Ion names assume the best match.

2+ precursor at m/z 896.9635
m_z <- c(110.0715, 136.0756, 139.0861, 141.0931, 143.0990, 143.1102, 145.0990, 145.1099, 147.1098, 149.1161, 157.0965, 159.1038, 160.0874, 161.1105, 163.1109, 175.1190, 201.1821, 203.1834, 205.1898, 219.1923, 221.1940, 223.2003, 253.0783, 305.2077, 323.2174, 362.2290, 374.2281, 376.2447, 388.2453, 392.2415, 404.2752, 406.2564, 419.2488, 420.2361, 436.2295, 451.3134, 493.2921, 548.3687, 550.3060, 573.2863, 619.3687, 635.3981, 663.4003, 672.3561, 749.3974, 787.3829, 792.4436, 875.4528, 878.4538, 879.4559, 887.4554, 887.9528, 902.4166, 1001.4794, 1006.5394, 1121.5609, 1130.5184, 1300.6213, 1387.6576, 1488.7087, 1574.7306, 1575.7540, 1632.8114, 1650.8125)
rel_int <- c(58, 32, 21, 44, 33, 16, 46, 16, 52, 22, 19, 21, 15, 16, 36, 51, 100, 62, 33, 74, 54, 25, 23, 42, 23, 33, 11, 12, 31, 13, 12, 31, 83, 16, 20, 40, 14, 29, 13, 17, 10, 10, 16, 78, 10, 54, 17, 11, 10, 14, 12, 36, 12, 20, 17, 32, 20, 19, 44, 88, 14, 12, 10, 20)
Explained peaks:
y1 175.12
y4 436.23
y5 573.29
y6 672.36
y7 787.38
y8 902.42
y9 1001.48
y10 1130.52
y12 1300.62
y13 1387.66
b1 406.26
b2 493.29
b3 550.31
b4 663.40
b5 792.44
b7 1006.54
b8 1121.56
a4 635.40
precursor-H2O^2+ 887.95
immonium H 110.07
Rank 1: (itraq8)-TSGLEVDDVHGGFR
Confidence: confident
Mods: an iTRAQ 8-plex tag on the N-terminus
Matched intensity: 31%
Bonds covered: 11 of 13
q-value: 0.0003
Measured neutral mass: 1791.912 Da
Residues whose order the peaks leave open: G11-F13

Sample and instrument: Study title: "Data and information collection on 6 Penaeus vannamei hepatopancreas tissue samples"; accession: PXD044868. Material from Penaeus vannamei was analysed. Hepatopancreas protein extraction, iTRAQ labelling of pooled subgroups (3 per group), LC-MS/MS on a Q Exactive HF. Conditions of this sample: material: hepatopancreas; treatment: white spot syndrome virus infection; time: 12 h post infection. Protein cleavage by trypsin. Instrument | Q Exactive HF.